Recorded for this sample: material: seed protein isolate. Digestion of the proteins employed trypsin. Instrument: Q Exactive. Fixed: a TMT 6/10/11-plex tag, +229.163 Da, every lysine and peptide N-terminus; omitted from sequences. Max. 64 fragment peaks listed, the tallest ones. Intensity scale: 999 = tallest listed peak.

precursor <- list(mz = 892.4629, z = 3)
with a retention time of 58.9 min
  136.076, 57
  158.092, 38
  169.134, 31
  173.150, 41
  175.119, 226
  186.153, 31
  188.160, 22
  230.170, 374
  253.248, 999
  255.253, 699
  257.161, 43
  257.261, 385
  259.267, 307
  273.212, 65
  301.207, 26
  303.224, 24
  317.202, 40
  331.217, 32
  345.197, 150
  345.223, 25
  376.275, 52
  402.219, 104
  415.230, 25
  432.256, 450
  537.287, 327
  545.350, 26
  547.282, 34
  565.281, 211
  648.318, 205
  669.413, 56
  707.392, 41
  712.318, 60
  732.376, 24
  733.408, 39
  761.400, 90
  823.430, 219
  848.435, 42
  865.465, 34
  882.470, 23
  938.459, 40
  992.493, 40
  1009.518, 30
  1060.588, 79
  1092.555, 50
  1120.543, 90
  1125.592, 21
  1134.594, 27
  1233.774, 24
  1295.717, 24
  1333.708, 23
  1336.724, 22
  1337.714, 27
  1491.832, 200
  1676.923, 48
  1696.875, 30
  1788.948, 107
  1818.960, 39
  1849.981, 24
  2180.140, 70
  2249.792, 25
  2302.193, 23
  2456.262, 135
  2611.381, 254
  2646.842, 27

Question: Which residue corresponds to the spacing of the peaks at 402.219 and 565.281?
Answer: Taking the difference yields 163.062, in agreement with tyrosine (Y), residue mass 163.063.

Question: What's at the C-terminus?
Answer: R, arginine.

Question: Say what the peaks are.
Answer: 136.076 -> Y immonium; 158.092 -> y1-17; 175.119 -> y1; 230.170 -> tag ion; 257.161 -> y2-17; 317.202 -> a1; 345.197 -> b1; 345.223 -> y3; 402.219 -> b2; 415.230 -> y4-17; 432.256 -> y4; 537.287 -> a3; 547.282 -> y5; 565.281 -> b3; 648.318 -> b4-64; 669.413 -> PVKD internal; 712.318 -> b4; 761.400 -> b5-64; 823.430 -> y7; 848.435 -> b6-64; 882.470 -> y14^2; 938.459 -> y8; 992.493 -> b8-64; 1120.543 -> b9-64; 1295.717 -> y9; 1491.832 -> y11; 1676.923 -> y13; 1788.948 -> b13-64; 2180.140 -> b16-64

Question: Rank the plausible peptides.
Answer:
#1 DGYM[Oxidation]ISSGQPVKDYIDSAVR | 99%

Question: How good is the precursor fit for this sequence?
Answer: Taking 892.4632 as the calculated m/z, the error equals -0.4 ppm.